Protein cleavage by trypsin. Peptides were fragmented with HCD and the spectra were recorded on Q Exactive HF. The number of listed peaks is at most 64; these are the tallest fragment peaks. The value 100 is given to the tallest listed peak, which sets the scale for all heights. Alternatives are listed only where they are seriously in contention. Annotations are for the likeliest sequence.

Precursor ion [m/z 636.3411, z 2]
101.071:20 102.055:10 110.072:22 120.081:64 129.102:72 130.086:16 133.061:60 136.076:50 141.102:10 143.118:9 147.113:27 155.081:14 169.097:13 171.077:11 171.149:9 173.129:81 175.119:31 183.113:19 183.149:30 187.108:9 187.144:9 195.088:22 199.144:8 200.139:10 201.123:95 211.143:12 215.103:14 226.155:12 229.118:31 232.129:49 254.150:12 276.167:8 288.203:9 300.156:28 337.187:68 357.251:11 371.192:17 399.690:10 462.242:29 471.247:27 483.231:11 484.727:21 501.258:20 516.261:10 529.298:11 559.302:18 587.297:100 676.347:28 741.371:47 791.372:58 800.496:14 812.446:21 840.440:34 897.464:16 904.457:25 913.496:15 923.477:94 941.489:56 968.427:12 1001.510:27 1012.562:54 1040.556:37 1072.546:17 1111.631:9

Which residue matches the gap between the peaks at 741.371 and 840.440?
gap=99.069; residue=valine (V); residue mass=99.068

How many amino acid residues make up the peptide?
The peptide is 12 residues long.

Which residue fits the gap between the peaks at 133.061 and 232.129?
They sit 99.068 apart, and that matches valine (V) (residue mass 99.068).

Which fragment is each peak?
mz,ion
587.297,b5
923.477,b9-H2O
133.061,y1
941.489,b9
1012.562,a10
232.129,y2
741.371,b7
1040.556,b10
840.440,b8
462.242,b9-H2O++
471.247,b9++
812.446,a8
559.302,a5
371.192,b7++
913.496,a9
215.103,y2-NH3
254.150,internal PGV
102.055,E immonium
516.261,b4

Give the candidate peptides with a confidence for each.
RVEMAPGVTVVN
Conf.: near certain

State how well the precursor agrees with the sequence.
The theoretical m/z is 636.3425, which gives an error of -2.1 ppm.

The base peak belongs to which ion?
The signal at m/z 587.297 corresponds to b5, namely the first 5 residues (RVEMA), charge 1+.